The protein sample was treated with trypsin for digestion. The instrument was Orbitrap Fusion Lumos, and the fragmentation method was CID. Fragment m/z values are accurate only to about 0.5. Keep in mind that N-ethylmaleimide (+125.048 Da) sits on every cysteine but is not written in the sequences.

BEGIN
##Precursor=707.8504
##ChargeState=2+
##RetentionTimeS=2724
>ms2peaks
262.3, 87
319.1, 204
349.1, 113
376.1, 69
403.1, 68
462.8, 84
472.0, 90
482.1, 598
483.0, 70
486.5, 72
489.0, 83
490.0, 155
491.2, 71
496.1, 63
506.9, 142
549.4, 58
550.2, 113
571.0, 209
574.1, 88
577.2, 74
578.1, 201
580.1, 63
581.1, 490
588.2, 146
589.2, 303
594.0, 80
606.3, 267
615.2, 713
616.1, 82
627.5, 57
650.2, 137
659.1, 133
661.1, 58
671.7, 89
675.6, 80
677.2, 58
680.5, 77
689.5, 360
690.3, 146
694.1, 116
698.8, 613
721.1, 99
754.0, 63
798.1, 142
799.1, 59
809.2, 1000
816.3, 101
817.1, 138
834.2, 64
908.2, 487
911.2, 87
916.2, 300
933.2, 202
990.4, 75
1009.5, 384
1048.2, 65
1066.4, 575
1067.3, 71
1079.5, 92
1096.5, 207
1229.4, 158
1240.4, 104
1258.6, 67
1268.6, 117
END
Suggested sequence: ANYGTVDIVYGSR (firm, 99%)
Mods: none
Calculated mass: 1413.6888 Da
Matched intensity: 68%
Backbone bonds with an ion: 10 of 12
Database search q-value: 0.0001
Neutral mass: 1413.686 Da
Order not fixed by the main ion series: A1-N2, G11-S12
What each peak is: 319.1 y3 +GSR; 482.1 y4 +Y; 581.1 y5 +V; 694.1 y6 +I; 809.2 y7 +D; 908.2 y8 +V; 1009.5 y9 +T; 1066.4 y10 +G; 1229.4 y11 +Y; 615.2 y11^2+; 349.1 b3 +ANY; 506.9 b5 +GT; 721.1 b7 +VD; 834.2 b8 +I; 933.2 b9 +V; 1096.5 b10 +Y; 1240.4 b12 +GS; 677.2 y6-17; 496.1 y9-18^2+; 489.0 b5-18; 490.0 b5-17; 588.2 b6-18; 589.2 b6-17; 816.3 b8-18; 578.1 a6; 606.3 b6 or y11-18^2+; 698.8 precursor-18^2+; 483.0 y4 13C; 1067.3 y10 13C